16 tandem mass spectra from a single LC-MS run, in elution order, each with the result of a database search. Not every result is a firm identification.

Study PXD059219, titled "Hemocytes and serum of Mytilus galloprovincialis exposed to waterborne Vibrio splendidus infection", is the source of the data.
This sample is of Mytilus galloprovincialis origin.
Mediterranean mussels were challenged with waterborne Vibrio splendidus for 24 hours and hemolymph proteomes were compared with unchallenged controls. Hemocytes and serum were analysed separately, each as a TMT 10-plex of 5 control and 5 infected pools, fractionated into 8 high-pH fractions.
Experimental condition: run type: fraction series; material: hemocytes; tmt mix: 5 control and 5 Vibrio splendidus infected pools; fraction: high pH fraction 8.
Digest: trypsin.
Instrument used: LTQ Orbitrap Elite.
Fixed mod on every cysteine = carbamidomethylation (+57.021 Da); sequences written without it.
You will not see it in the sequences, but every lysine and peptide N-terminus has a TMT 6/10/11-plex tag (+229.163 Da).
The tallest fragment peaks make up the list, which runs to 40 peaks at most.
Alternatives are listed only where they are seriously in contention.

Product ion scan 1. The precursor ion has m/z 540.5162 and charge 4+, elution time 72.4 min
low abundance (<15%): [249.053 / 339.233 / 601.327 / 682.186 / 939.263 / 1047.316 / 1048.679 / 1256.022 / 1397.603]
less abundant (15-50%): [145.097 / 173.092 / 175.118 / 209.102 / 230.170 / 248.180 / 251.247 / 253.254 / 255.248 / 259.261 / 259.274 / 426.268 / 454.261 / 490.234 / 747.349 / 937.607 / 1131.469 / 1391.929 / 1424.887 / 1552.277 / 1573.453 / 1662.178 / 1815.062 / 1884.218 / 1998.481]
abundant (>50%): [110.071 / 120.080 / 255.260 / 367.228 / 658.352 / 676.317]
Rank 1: HSFGVTAVSCHAWNSNR
ID confidence: 99%
Molecular formula: C90[13C]4H140N29[15N]O27S; Intensity explained: 57%; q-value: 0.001
Identified fragments:
  110.071 imm H
  120.080 imm F
  145.097 internal TA-CO
  173.092 internal TA
  175.118 y1
  209.102 internal HA
  230.170 cleaved tag
  339.233 a1
  367.228 b1
  426.268 a2
  454.261 b2
  490.234 y4
  601.327 b3
  658.352 b4
  676.317 y5
  747.349 y6
  1131.469 y9

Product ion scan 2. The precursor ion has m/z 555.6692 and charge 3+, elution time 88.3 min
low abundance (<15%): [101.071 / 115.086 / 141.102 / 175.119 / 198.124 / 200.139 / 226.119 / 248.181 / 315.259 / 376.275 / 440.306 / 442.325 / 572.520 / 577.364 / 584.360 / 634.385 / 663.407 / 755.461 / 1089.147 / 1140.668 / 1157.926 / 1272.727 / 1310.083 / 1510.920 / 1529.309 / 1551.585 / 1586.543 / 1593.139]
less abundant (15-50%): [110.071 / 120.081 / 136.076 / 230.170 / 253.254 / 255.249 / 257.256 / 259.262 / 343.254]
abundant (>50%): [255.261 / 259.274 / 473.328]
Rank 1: LPHGYLGPQPK
ID confidence: 99%
Molecular formula: C73[13C]8H127N17[15N]2O18; Intensity explained: 39%; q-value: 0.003
Identified fragments:
  101.071 imm Q
  110.071 imm H
  136.076 imm Y
  230.170 cleaved tag
  315.259 a1
  343.254 b1
  376.275 y1
  440.306 b2
  473.328 y2
  577.364 b3
  584.360 y3-NH3
  634.385 b4
  755.461 y5

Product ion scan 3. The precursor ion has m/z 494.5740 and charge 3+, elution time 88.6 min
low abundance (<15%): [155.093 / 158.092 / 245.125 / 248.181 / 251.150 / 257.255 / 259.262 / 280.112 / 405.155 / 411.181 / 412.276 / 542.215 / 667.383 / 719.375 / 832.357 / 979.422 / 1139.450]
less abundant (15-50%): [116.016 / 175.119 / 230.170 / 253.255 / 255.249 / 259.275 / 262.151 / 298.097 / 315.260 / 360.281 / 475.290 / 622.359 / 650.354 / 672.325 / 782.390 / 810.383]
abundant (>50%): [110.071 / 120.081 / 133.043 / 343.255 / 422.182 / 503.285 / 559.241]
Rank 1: LCFCLHCSR
ID confidence: 99%
Molecular formula: C59[13C]4H101N18[15N]O16S3; Intensity explained: 81%; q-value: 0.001
Identified fragments:
  110.071 imm H
  120.081 imm F
  133.043 imm C(cam)
  158.092 y1-NH3
  175.119 y1
  230.170 cleaved tag
  245.125 y2-NH3
  251.150 internal LH
  262.151 y2
  298.097 internal HC
  315.260 a1
  343.255 b1
  405.155 y3-NH3
  411.181 internal CLH
  422.182 y3
  475.290 a2
  503.285 b2
  542.215 y4-NH3
  559.241 y4
  622.359 a3
  650.354 b3
  672.325 y5
  782.390 a4
  810.383 b4
  832.357 y6
  979.422 y7
  1139.450 y8

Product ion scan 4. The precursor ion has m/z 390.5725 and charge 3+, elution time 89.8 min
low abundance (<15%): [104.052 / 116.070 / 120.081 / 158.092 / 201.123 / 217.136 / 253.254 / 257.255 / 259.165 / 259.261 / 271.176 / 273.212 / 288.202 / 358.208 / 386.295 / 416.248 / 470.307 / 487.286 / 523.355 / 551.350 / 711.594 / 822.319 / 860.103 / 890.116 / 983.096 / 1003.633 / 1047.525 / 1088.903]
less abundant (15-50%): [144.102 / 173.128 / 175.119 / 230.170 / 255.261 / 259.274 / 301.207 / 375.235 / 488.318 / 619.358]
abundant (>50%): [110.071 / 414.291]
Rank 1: ALHMISLR
ID confidence: 99%
Molecular formula: C49[13C]4H93N14[15N]O12S; Intensity explained: 71%; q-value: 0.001
Identified fragments:
  104.052 imm M
  110.071 imm H
  158.092 y1-NH3
  173.128 internal IS-CO
  175.119 y1
  201.123 internal IS
  230.170 cleaved tag
  271.176 y2-NH3
  273.212 a1
  288.202 y2
  301.207 b1
  358.208 y3-NH3
  375.235 y3
  386.295 a2
  414.291 b2
  470.307 y4-H2O
  488.318 y4
  523.355 a3
  551.350 b3
  619.358 y5

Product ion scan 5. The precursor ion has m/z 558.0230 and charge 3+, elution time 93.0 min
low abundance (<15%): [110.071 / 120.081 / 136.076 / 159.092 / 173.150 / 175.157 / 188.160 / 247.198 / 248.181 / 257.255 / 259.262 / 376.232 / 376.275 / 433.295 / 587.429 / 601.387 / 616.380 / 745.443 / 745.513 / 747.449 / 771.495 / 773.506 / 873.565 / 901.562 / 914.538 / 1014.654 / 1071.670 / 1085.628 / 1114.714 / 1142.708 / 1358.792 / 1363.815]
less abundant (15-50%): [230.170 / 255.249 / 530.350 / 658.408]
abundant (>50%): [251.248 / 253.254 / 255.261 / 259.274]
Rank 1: KWQIGAPGK
ID confidence: 99%
Molecular formula: C70[13C]12H133N16[15N]3O17; Intensity explained: 28%; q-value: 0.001
Identified fragments:
  159.092 imm W
  230.170 cleaved tag
  376.275 y1
  433.295 y2
  530.350 y3
  587.429 b1
  601.387 y4
  658.408 y5
  745.513 a2
  771.495 y6
  773.506 b2
  873.565 a3
  901.562 b3
  1014.654 b4
  1071.670 b5
  1085.628 y8
  1114.714 a6
  1142.708 b6

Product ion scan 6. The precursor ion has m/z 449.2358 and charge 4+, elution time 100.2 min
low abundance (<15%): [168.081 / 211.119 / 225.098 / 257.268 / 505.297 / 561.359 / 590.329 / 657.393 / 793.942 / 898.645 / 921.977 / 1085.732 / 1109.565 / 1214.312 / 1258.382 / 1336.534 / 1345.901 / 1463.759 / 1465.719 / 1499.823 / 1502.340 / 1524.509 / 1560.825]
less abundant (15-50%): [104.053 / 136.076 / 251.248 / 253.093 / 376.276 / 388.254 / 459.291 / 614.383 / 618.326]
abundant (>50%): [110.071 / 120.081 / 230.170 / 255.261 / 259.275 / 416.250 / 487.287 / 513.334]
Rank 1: WAMFYDHTHK
ID confidence: 99%
Molecular formula: C79[13C]8H122N18[15N]2O19S; Intensity explained: 68%; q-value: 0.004
Identified fragments:
  104.053 imm M
  110.071 imm H
  120.081 imm F
  136.076 imm Y
  225.098 internal DH-CO
  230.170 cleaved tag
  253.093 internal DH
  376.276 y1
  388.254 a1
  416.250 b1
  459.291 a2
  487.287 b2
  513.334 y2
  590.329 a3
  614.383 y3
  618.326 b3

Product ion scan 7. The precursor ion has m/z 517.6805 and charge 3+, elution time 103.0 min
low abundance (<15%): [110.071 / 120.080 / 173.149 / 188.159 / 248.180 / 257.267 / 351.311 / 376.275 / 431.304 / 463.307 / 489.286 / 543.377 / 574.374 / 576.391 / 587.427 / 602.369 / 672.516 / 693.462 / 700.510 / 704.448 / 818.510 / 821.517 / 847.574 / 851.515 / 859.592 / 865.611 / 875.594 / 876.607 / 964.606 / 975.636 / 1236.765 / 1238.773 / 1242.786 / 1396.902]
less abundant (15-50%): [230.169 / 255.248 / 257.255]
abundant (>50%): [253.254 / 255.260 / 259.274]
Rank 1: KLFQISK
ID confidence: 90%
Molecular formula: C65[13C]12H130N13[15N]3O16; Intensity explained: 20%; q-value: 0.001
Identified fragments:
  120.080 imm F
  230.169 cleaved tag
  376.275 y1
  463.307 y2
  576.391 y3
  587.427 b1
  672.516 a2
  700.510 b2
  704.448 y4
  847.574 b3
  851.515 y5
  964.606 y6
  975.636 b4

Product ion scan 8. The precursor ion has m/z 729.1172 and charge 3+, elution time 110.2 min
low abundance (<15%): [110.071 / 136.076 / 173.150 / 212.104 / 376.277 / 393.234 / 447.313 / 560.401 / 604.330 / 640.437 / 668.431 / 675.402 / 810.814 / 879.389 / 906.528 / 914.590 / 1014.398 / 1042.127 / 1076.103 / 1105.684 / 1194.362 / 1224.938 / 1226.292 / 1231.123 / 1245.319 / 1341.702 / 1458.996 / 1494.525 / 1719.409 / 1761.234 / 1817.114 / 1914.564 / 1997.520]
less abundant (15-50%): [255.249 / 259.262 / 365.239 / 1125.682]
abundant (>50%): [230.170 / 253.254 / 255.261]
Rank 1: YPNVKPGGPSGLLAK
ID confidence: 99%
Molecular formula: C93[13C]12H172N21[15N]3O25; Intensity explained: 42%; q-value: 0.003
Identified fragments:
  136.076 imm Y
  212.104 internal PGG
  230.170 cleaved tag
  365.239 a1
  376.277 y1
  393.234 b1
  447.313 y2
  560.401 y3
  604.330 b3
  668.431 internal PNVK
  914.590 y7
  1125.682 y10

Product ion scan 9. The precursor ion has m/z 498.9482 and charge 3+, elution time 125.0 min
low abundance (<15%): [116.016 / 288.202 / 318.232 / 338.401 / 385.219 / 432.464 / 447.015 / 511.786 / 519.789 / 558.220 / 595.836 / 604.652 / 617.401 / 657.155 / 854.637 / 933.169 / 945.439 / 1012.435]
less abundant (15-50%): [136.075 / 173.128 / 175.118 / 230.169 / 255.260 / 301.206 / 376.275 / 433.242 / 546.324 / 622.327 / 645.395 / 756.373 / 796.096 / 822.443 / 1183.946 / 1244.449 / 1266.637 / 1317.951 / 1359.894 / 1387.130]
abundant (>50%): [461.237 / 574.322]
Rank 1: ACLVSLGYNIR
ID confidence: 99%
Molecular formula: C63[13C]4H112N17[15N]O18S; Intensity explained: 48%; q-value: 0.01
Identified fragments:
  136.075 imm Y
  175.118 y1
  230.169 cleaved tag
  288.202 y2
  301.206 b1
  385.219 y3-NH3
  433.242 a2
  461.237 b2
  546.324 a3
  574.322 b3
  622.327 y5
  822.443 y7

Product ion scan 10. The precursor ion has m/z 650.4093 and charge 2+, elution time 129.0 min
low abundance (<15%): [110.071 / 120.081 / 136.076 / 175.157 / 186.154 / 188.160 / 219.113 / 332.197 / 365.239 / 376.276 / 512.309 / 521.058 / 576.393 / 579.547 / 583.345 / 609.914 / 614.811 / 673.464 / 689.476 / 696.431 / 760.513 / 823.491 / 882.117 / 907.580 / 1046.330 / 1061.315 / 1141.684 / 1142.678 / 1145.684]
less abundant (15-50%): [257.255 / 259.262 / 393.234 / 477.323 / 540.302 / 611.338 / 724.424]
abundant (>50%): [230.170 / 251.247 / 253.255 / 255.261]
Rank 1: YFALLSK
ID confidence: 50%
Other contenders: YFLALSK (20%)
Identified fragments (top candidate):
  120.081 imm F
  136.076 imm Y
  230.170 cleaved tag
  332.197 internal FAL
  365.239 a1
  376.276 y1
  393.234 b1
  512.309 a2
  540.302 b2
  576.393 y3
  583.345 a3
  611.338 b3
  689.476 y4
  696.431 a4
  724.424 b4
  760.513 y5
  907.580 y6

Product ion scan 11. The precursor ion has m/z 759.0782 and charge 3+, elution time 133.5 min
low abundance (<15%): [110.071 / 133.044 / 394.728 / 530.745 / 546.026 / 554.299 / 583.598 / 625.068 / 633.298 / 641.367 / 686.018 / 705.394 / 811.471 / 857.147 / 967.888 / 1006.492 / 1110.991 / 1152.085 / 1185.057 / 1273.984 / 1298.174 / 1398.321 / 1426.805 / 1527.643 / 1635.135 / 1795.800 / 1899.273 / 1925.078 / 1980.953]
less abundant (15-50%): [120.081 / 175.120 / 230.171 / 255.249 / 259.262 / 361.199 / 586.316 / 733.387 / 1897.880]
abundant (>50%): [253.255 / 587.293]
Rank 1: GGGANFLCLPKDPEWR
ID confidence: 90%
Molecular formula: C97[13C]8H161N25[15N]2O27S; Intensity explained: 39%; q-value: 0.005
Identified fragments:
  120.081 imm F
  133.044 imm C(cam)
  175.120 y1
  230.171 cleaved tag
  361.199 y2
  586.316 b5
  587.293 y4
  705.394 a6
  733.387 b6
  1006.492 b8

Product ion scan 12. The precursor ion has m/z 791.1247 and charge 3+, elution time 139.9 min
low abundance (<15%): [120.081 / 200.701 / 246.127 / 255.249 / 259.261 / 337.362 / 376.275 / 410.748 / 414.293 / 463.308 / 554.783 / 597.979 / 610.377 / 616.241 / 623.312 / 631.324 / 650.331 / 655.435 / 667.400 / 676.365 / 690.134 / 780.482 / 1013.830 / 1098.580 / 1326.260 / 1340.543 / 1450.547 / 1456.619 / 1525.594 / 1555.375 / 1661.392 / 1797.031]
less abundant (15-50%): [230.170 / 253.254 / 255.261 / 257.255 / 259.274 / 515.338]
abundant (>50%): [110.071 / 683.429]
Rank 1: AITPAHLQIVGTCLGFSK
ID confidence: 99%
Molecular formula: C102[13C]8H181N25[15N]2O28S; Intensity explained: 57%; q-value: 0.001
Identified fragments:
  110.071 imm H
  120.081 imm F
  230.170 cleaved tag
  376.275 y1
  410.748 b6 2+
  414.293 b2
  463.308 y2
  515.338 b3
  610.377 y3
  655.435 a5
  667.400 y4
  683.429 b5
  780.482 y5
  1098.580 y8

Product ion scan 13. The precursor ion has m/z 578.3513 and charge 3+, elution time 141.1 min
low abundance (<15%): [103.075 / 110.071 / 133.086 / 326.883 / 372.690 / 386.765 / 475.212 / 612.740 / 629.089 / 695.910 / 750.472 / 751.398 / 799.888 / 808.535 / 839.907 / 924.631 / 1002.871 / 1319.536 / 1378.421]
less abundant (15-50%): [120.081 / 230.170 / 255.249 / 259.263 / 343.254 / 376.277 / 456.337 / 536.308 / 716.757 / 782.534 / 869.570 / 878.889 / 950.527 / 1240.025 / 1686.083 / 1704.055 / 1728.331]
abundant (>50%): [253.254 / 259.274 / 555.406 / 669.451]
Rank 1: ILVLGGVTTNCK
ID confidence: 99%
Molecular formula: C71[13C]8H139N17[15N]2O21S; Intensity explained: 31%; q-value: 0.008
Identified fragments:
  230.170 cleaved tag
  343.254 b1
  376.277 y1
  456.337 b2
  536.308 y2
  555.406 b3
  695.910 y11 2+
  751.398 y4
  782.534 b6

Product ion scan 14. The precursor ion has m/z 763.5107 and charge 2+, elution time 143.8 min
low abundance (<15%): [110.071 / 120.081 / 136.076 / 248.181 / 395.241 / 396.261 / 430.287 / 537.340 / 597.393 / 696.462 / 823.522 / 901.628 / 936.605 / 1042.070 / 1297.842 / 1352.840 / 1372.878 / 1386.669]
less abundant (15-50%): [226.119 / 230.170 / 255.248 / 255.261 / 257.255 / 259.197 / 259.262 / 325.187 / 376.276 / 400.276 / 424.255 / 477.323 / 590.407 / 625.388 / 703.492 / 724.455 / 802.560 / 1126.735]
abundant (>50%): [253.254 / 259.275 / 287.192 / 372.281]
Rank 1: GIPQVVLLTK
ID confidence: 99%
Molecular formula: C66[13C]8H130N14[15N]2O17; Intensity explained: 62%; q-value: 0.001
Identified fragments:
  226.119 internal PQ
  230.170 cleaved tag
  259.197 a1
  287.192 b1
  325.187 internal PQV
  372.281 a2
  376.276 y1
  400.276 b2
  424.255 internal PQVV
  477.323 y2
  537.340 internal PQVVL
  590.407 y3
  597.393 a4
  625.388 b4
  696.462 a5
  703.492 y4
  724.455 b5
  802.560 y5
  823.522 b6
  901.628 y6
  936.605 b7
  1126.735 y8

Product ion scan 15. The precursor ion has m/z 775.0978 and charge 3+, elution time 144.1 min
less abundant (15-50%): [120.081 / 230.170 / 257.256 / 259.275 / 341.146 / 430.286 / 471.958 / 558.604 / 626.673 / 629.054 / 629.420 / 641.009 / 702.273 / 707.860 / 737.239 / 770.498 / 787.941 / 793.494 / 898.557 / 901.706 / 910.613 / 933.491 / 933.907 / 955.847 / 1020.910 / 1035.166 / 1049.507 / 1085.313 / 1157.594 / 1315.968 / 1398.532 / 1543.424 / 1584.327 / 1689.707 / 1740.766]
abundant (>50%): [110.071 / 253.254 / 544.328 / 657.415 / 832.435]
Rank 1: SINLLAGNHQITPDQIFGR
ID confidence: 90%
Molecular formula: C100[13C]4H168N29[15N]O30; Intensity explained: 40%; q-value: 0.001
Identified fragments:
  110.071 imm H
  120.081 imm F
  230.170 cleaved tag
  341.146 internal PDQ
  430.286 b2
  544.328 b3
  629.420 a4
  657.415 b4
  770.498 b5
  832.435 y7
  898.557 b7
  933.491 y8
  1157.594 y10-NH3

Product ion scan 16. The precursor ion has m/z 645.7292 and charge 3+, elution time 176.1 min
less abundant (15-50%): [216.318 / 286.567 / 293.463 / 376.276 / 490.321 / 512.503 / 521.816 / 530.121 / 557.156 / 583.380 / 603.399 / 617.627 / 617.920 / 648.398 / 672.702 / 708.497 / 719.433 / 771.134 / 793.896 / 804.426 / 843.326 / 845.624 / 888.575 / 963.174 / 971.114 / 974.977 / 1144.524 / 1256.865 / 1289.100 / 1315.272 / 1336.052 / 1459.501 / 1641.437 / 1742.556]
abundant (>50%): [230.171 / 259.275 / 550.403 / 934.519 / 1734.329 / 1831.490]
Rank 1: AAYLASAGIATLLNK
ID confidence: 99%
Molecular formula: C83[13C]8H153N19[15N]2O24; Intensity explained: 23%; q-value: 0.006
Identified fragments:
  230.171 cleaved tag
  376.276 y1
  490.321 y2
  603.399 y3
  648.398 b4
  719.433 b5
  888.575 y6
  934.519 b8